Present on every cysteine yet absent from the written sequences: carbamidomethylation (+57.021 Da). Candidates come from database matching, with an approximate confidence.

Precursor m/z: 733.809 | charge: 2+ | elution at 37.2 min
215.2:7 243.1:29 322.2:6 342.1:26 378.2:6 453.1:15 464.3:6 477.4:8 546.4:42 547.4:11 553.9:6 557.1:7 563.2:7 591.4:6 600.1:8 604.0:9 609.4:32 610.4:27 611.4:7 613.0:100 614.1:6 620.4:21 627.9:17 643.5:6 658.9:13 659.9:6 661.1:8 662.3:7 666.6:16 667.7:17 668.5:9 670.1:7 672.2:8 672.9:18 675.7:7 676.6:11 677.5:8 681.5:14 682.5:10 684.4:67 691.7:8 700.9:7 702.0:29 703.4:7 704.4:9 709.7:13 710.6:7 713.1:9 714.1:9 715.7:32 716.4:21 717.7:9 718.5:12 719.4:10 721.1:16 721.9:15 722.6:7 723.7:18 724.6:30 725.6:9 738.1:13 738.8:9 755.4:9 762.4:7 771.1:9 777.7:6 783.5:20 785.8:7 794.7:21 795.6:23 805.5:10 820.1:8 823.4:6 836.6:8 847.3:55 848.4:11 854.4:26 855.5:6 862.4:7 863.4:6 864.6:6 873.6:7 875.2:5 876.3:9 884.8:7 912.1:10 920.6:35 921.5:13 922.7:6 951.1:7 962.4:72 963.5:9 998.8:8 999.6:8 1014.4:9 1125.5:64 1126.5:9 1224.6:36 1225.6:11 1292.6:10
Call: LEVYDYACMM[Oxidation]R (confidence 75%) / LEVYDYACM[Oxidation]MR (confidence 20%)
Positional isomers that this scan does not fully resolve.
Taxon: Trypanosoma brucei | Neutral mass: 1465.603 Da
Peak annotations (first sequence): {"a2+": 215.2, "b2+": 243.1, "y2+": 322.2, "b3+": 342.1, "y3+": 453.1, "a4+": 477.4, "y8++": 563.2, "y9++ or y4+": 613.0, "b5+": 620.4, "y5+": 684.4, "b6+": 783.5, "y6+": 847.3, "y6+ isotope": 848.4, "b7+": 854.4, "b7+ isotope": 855.5, "y7+": 962.4, "y7+ isotope": 963.5, "b8+": 1014.4, "y8+": 1125.5, "y8+ isotope": 1126.5, "y9+": 1224.6, "y9+ isotope": 1225.6, "b10+": 1292.6}

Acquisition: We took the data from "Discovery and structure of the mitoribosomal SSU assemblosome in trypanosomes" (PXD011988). Species: Trypanosoma brucei brucei TREU927. The sample: strain: TREU927; material: affinity-purified mitoribosomal small subunit assembly intermediate. The enzyme used for digestion was trypsin. The mass spectrometer used for acquisition was LTQ Orbitrap Elite. Fragments were measured at unit resolution, so match them within 0.5 m/z.